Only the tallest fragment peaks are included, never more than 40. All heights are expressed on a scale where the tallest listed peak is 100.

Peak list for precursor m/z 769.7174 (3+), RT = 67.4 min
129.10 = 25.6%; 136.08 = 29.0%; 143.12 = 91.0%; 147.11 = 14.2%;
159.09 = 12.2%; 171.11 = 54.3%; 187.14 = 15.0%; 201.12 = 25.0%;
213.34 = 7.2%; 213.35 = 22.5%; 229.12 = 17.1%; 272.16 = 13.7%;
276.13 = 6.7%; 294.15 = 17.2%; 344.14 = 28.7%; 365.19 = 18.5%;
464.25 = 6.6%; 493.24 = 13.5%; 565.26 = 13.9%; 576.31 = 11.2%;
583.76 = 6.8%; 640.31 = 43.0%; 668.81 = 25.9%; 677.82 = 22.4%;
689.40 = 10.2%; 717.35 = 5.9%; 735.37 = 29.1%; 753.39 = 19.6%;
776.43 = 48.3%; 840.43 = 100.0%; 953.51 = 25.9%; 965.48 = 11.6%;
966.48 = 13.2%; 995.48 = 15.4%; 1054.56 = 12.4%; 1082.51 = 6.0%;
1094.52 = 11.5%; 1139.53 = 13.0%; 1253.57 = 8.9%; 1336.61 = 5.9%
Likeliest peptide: AVTGYKDPYSGNTISLFQAM(+15.99)K
Match confidence: secure, 99%
Molecular formula: C103H159N25O33S
Matched intensity: 81%
Bond coverage: 15 of 20
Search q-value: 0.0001
Species: Mus musculus
Peak labels: y(1)-18 129.10 | immonium Y 136.08 | a(2) 143.12 | y(1) 147.11 | b(2) 171.11 | internal VT 201.12 | b(3) 272.16 | y(2)-18 276.13 | y(2) 294.15 | y(3) 365.19 | y(4) 493.24 | y(5)-64 576.31 | y(5) 640.31 | b(13)-18^2 668.81 | b(13)^2 677.82 | y(6)-64 689.40 | b(7)-18 717.35 | b(7) 735.37 | y(6) 753.39 | y(7)-64 776.43 | y(7) 840.43 | y(8) 953.51 | b(9) 995.48 | y(9) 1054.56 | b(10) 1082.51 | b(11) 1139.53 | b(12) 1253.57 | b(13)-18 1336.61

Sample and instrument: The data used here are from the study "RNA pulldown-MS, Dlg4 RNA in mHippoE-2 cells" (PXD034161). Sample origin: Mus musculus. Conditions of this sample: strain: mHippoE-2; material: hippocampal cell line lysate; extract: RNA pulldown, streptavidin-agarose, biotin elution. The digesting enzyme was trypsin. Mass spectrometer used: Q Exactive HF.